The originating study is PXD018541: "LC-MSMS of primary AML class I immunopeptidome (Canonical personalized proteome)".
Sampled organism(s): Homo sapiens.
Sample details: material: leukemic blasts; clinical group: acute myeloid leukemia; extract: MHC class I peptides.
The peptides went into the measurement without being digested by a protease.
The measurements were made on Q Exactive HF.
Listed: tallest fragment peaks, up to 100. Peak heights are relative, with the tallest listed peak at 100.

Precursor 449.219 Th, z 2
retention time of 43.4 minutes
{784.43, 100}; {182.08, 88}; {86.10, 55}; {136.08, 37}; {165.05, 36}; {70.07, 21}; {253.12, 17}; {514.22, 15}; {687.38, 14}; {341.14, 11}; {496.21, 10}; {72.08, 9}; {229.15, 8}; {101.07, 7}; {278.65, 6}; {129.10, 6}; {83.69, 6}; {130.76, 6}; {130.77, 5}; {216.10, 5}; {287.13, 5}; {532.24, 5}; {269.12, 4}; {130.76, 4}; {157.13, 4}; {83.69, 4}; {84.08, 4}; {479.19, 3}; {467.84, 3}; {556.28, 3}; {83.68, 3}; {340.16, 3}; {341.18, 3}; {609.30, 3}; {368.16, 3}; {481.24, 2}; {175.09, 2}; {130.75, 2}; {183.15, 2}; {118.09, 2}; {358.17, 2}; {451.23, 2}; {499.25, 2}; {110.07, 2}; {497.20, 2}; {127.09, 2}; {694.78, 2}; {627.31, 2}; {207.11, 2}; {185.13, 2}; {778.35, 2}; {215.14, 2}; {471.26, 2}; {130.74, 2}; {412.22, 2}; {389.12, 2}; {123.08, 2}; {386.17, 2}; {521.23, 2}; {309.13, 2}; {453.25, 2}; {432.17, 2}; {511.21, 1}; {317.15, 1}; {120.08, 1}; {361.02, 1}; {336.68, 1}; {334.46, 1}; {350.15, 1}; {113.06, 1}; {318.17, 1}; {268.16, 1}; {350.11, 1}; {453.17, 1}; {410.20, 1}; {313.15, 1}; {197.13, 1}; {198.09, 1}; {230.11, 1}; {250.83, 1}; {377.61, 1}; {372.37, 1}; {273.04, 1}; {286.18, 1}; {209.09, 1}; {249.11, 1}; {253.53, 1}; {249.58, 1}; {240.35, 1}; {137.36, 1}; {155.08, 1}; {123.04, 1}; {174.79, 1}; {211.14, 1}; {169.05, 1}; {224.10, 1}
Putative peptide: QSAASSLAY (0.99)
Mods: none; Elemental formula: C38H60N10O15; Calculated monoisotopic mass: 896.4240 Da; Bonds covered: 6 of 8; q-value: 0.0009; Source protein: RNA-binding protein 14 (RBM14, Q96PK6); Species: Homo sapiens; Precursor neutral mass: 896.423 Da; Order not fixed by the main ion series: Q1-S2
Fragment annotation: [(182.08, "y1"), (253.12, "y2"), (216.10, "b2"), (287.13, "b3"), (358.17, "b4"), (532.24, "b6"), (198.09, "b2-18"), (269.12, "b3-18"), (340.16, "b4-18"), (341.14, "b4-17"), (514.22, "b6-18"), (627.31, "b7-18"), (101.07, "a1"), (157.13, "internal LA-28"), (185.13, "internal LA"), (230.11, "internal SAA"), (317.15, "internal SAAS"), (86.10, "imm(L/I)"), (136.08, "imm(Y)")]